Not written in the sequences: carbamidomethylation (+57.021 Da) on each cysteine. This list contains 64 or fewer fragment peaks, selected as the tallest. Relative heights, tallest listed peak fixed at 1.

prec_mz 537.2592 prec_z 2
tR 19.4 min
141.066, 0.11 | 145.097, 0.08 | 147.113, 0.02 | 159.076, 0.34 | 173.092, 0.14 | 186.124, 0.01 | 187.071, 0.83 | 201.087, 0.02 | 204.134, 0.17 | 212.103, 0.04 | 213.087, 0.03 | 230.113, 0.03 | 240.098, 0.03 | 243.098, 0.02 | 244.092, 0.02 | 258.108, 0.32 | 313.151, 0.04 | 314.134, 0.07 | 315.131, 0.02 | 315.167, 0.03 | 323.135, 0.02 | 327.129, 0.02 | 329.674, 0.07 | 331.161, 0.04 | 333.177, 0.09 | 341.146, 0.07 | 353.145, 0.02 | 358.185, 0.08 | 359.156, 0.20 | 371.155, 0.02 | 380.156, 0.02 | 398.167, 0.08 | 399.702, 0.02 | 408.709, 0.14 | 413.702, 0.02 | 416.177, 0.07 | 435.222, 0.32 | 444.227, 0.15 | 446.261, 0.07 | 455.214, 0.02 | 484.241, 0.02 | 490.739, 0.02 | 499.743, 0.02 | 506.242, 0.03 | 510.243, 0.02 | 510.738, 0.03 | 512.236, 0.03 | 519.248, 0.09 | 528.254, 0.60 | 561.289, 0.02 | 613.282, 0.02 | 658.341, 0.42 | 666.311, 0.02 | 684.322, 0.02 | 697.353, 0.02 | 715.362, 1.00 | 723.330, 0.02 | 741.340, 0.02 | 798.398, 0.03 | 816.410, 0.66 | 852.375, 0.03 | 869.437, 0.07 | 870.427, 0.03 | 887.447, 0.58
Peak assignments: y1 +K (147.113), y2 +G (204.134), y3 +E (333.177), y4 +L (446.261), y5 +D (561.289), y6 +P (658.341), y6^2 (329.674), y7 +G (715.362), y7^2 (358.185), y8 +T (816.410), y8^2 (408.709), y9 +A (887.447), y9^2 (444.227), b2 +GE (187.071), b3 +A (258.108), b4 +T (359.156), b5 +G (416.177), b8 +PDL (741.340), y2-H2O (186.124), y3-H2O (315.167), y7-H2O (697.353), y8-H2O (798.398), y8-H2O^2 (399.702), y9-H2O (869.437), y9-NH3 (870.427), y9-H2O^2 (435.222), y10-H2O^2 (499.743), b3-H2O (240.098), b4-H2O (341.146), b5-H2O (398.167), b8-H2O (723.330), b9-H2O (852.375), a2 (159.076), a3 (230.113), a4 (331.161), p-H2O^2 (528.254), int(AT-CO) (145.097), int(AT) (173.092), int(EA) (201.087), int(PD) (213.087), int(TGPD) (371.155), int(PDLE) (455.214), int(PDLEG) (512.236)
Suggested sequence: GEATGPDLEGK
Posterior probability: 99%
Elemental formula: C44H72N12O19 | Precursor error: +0.2 ppm | Share of listed intensity explained: 91% | Measured neutral mass: 1072.504 Da | Order not shown by the fragments: G1-E2

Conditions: The sample: run type: standard. The fragments were produced by HCD. Origin: chemical peptide synthesis.